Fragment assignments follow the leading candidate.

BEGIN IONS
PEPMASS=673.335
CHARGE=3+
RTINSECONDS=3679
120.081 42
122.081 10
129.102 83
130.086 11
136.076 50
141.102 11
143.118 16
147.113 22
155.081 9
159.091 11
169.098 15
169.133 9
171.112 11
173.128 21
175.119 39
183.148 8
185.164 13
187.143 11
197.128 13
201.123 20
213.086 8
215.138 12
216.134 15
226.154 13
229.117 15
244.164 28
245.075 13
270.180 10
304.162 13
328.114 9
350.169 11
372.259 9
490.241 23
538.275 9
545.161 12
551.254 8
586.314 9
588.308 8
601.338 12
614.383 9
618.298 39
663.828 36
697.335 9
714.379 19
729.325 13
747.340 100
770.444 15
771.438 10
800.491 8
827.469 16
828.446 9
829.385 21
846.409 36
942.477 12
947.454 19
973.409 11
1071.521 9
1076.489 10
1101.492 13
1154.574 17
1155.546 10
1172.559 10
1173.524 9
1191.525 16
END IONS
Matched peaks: -
Match: no peptide assigned
Neutral mass: 2016.983 Da

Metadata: Protein digestion was performed with trypsin. Fragmentation technique: HCD.